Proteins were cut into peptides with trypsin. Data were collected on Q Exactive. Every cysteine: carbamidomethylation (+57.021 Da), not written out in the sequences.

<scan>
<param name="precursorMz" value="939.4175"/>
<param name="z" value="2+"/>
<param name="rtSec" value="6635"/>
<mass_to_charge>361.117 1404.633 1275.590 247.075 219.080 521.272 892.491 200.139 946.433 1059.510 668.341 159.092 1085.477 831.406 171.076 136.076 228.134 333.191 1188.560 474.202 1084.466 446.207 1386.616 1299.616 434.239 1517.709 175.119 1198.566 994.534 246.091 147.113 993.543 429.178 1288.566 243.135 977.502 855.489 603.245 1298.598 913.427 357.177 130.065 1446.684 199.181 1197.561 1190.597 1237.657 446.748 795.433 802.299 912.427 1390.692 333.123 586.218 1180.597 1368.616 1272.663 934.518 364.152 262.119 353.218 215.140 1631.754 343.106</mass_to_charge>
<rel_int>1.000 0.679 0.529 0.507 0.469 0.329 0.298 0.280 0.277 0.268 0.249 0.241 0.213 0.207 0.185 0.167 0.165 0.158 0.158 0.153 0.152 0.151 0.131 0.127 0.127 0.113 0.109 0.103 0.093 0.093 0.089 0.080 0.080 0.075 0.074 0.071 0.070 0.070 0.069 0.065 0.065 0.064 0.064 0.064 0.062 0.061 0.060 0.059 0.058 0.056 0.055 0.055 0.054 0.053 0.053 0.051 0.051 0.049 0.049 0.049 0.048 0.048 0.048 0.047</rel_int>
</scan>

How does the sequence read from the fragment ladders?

The precursor appears at m/z 939.4175 with charge 2+; its neutral mass is 1876.820 Da.

Reading from the C-terminal end, the y series starts at water plus a proton (19.018):
y1 147.113: +128.095 = K
y2 333.191: +186.078 = W
y3 434.239: +101.048 = T
y4 521.272: +87.033 = S
y5 668.341: +147.069 = F
y6 831.406: +163.065 = Y
y7 946.433: +115.027 = D
y8 1059.510: +113.077 = L/I
y9 1188.560: +129.050 = E
y10 1275.590: +87.030 = S
y11 1404.633: +129.043 = E
y12 1517.709: +113.076 = L/I
y13 1631.754: +114.045 = N
Final y -> MH+: 246.07 = possibly D + M (order not shown)

Stepping through the b ions from the N-terminus, beginning from a proton (1.007):
b2 247.075: +246.068 = possibly D + M (order not shown)
b3 361.117: +114.042 = N
b4 474.202: +113.085 = L/I
b5 603.245: +129.043 = E

From these steps alone: [246.068]NLESELDYFSTWK. Any L could be I.

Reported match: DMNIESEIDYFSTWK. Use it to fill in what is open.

DM accounts for the 246.068 gap (calc. 246.067).
Peptide mass: 1876.819 Da (calculated).

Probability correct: 0.99
Identified fragments:
- imm. Y, 136.076
- y1, 147.113
- imm. W, 159.092
- internal NI-CO, 200.139
- internal IE-CO, 215.140
- a2, 219.080
- internal NI, 228.134
- internal IE, 243.135
- internal MN, 246.091
- b2, 247.075
- a3, 333.123
- y2, 333.191
- b3-H2O, 343.106
- internal NIE, 357.177
- b3, 361.117
- y3, 434.239
- a4, 446.207
- b4, 474.202
- y4, 521.272
- b5-NH3, 586.218
- b5, 603.245
- y5, 668.341
- b7-NH3, 802.299
- y6, 831.406
- y7, 946.433
- y8, 1059.510
- y9, 1188.560
- y10, 1275.590
- y11-H2O, 1386.616
- y11, 1404.633
- y12, 1517.709
- y13, 1631.754